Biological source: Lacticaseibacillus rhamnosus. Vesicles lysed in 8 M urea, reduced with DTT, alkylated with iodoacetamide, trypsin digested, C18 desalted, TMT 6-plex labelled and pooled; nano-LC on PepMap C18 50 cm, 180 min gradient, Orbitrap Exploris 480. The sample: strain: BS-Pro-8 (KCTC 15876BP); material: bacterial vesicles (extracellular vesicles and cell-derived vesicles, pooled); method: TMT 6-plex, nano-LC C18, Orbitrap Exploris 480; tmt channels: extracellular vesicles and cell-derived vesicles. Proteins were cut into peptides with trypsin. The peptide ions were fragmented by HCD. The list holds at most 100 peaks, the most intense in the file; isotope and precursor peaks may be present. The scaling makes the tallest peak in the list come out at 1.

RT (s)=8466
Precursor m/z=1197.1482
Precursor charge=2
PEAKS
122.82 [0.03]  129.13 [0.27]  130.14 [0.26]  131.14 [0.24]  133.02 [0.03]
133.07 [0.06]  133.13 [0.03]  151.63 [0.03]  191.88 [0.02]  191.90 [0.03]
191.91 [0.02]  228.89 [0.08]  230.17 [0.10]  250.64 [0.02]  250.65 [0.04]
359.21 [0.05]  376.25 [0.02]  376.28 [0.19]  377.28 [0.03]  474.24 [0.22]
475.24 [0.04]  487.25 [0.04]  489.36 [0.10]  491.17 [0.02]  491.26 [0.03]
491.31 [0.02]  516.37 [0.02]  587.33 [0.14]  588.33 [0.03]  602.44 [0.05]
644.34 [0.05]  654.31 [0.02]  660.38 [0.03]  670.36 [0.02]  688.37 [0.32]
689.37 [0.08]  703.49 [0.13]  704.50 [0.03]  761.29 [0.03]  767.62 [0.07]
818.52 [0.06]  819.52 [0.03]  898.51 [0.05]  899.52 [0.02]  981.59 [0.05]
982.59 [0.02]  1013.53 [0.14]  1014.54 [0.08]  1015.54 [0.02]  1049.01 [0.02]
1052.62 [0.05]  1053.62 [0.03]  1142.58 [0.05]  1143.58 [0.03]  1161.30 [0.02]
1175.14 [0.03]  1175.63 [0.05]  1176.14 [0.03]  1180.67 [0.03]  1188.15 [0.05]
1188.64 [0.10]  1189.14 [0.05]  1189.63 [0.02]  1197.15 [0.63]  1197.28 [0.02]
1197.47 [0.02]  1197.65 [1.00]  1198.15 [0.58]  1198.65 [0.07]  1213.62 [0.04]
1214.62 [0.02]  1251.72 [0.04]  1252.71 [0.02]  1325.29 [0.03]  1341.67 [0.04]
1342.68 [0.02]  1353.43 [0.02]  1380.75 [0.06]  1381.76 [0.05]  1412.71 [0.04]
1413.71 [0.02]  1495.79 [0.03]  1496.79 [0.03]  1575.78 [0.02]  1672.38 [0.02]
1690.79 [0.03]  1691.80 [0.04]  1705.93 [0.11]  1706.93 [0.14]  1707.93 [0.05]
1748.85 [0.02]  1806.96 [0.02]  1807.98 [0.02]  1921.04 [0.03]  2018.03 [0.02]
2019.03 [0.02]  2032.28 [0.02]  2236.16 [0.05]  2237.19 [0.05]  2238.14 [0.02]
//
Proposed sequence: (+229.16)-EDLTPLDEAQAYDTLIK(+229.16) (confidence 0.99)
Mods: a TMT 6/10/11-plex tag on the N-terminus and a TMT 6/10/11-plex tag on K17; Elemental formula: C101[13C]8H175N21[15N]2O36; Calculated monoisotopic mass: 2392.2779 Da; Share of listed intensity explained: 85%; Cleavages seen: 15 of 16; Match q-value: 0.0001; From protein: Chromosome partitioning protein ParB (BWR10_01195, A0A0E3CNL8); Position in protein: 124-140; Species: Lacticaseibacillus rhamnosus; Observed mass: 2392.282 Da; Order not shown by the fragments: P5-L6
Marked peaks: 1197.65 [prec++ M+1], 1197.15 [prec++], 1198.15 [prec++ M+2], 688.37 [b4], 129.13 [tag reporter], 130.14 [tag reporter], 131.14 [tag reporter], 474.24 [b2], 376.28 [y1], 587.33 [b3], 1706.93 [y13 M+1], 1013.53 [b7], 703.49 [y4], 1705.93 [y13], 230.17 [tag ion], 489.36 [y2], 1188.64 [prec-NH3++], 689.37 [b4 M+1], 1014.54 [b7 M+1], 1198.65 [prec++ M+3], 818.52 [y5], 1380.75 [y10], 1707.93 [y13 M+2], 981.59 [y6], 1142.58 [b8], 1381.76 [y10 M+1], 1052.62 [y7], 1188.15 [prec-H2O++], 359.21 [b1], 898.51 [b6], 1189.14 [prec-NH3++ M+1], 602.44 [y3], 475.24 [b2 M+1], 1251.72 [y9], 1341.67 [b10], 1412.71 [b11], 1691.80 [b13 M+1], 1213.62 [b9], 588.33 [b3 M+1], 1496.79 [y11 M+1], 377.28 [y1 M+1], 1690.79 [b13], 704.50 [y4 M+1], 1053.62 [y7 M+1], 1180.67 [y8], 660.38 [a4], 819.52 [y5 M+1], 1495.79 [y11], 1143.58 [b8 M+1], 1015.54 [b7 M+2], 2019.03 [b16 M+1], 1806.96 [y14], 982.59 [y6 M+1], 670.36 [b4-H2O], 1413.71 [b11 M+1], 2018.03 [b16], 1252.71 [y9 M+1], 1342.68 [b10 M+1], 1807.98 [y14 M+1], 1214.62 [b9 M+1], 654.31 [int PLDEAQ], 899.52 [b6 M+1], 1189.63 [prec-NH3++ M+2], 1575.78 [b12]